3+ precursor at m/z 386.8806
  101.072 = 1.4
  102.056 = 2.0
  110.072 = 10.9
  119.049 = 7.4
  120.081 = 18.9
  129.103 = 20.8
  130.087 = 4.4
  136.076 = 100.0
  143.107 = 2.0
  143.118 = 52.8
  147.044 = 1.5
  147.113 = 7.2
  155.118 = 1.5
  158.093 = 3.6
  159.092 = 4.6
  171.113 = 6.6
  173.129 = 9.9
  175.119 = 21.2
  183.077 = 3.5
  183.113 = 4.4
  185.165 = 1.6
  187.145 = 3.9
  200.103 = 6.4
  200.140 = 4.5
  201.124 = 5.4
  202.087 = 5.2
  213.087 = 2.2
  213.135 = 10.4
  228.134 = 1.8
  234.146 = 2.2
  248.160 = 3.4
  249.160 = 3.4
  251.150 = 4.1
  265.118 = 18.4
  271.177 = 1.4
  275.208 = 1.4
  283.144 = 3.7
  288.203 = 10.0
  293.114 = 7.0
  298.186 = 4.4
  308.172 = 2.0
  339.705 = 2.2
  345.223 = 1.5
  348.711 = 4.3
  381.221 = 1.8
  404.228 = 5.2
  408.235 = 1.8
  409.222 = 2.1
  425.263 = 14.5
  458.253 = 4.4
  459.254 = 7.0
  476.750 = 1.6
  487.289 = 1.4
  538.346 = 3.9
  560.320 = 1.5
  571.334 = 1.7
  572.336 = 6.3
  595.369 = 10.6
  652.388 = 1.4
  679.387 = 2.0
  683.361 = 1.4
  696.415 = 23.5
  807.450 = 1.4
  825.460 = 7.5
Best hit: GLYETGLHIR - 99%
Mods: none | Formula: C52H83N15O15 | Backbone bonds with an ion: 8 of 9 | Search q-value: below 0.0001 | Protein: Dihydroorotate reductase PyrE (NCU06532, Q7S895) | Residues whose order the peaks leave open: G1-L2
Peak assignments: 102.056 is imm(E), 110.072 is imm(H), 136.076 is imm(Y), 143.118 is a2, 158.093 is y1-NH3, 171.113 is b2, 175.119 is y1, 213.135 is y3^2+, 251.150 is LH internal, 265.118 is YE-CO internal, 271.177 is y2-NH3, 288.203 is y2, 293.114 is YE internal, 298.186 is y5^2+, 308.172 is GLH internal, 339.705 is y6-H2O^2+, 348.711 is y6^2+, 404.228 is y7-H2O^2+, 408.235 is y3-NH3, 409.222 is TGLH internal, 425.263 is y3, 538.346 is y4, 595.369 is y5, 679.387 is y6-NH3, 696.415 is y6, 807.450 is y7-H2O, 825.460 is y7

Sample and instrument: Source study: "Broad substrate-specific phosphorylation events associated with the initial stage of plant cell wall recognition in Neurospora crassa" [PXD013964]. Sample: Neurospora crassa. Conditions of this sample: strain: FGSC 2489; genotype: wild type; medium: Vogel's salts, pre-grown on 2% sucrose; treatment: D-galacturonic acid + L-rhamnose; dose: 1 mM each; time: 2 minute. Proteins were digested with trypsin. MS/MS acquired on Q Exactive.